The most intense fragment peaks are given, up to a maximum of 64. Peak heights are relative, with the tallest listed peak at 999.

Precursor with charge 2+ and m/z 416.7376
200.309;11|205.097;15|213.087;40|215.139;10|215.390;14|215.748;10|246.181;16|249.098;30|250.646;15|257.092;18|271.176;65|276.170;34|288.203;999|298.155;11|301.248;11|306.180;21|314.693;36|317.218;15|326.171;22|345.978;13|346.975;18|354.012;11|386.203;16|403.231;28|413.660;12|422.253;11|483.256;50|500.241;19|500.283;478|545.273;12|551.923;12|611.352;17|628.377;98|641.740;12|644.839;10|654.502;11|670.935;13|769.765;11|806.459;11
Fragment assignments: 205.10 b2, 213.09 internal PD, 250.65 y4 2+, 271.18 y2-NH3, 276.17 internal FK, 288.20 y2, 306.18 y5-NH3 2+, 314.69 y5 2+, 326.17 internal PDL, 386.20 y3-NH3, 403.23 y3, 483.26 y4-NH3, 500.28 y4, 545.27 b5, 611.35 y5-NH3, 628.38 y5
Assignment: GFKPDLR - fairly high, 95%
Elemental formula: C38H61N11O10 | Calculated mass: 831.4603 Da | Matched intensity: 86% | Bonds covered: 4 of 6 | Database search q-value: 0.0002 | Precursor neutral mass: 831.461 Da | Stretches of unproven order: G1-F2, L6-R7

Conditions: Origin (species): Chlorobaculum tepidum TLS. Recorded for this sample: material: whole cell lysate; time: 40 hours post incubation. Proteolysis was carried out with trypsin. Method used for fragmentation: HCD.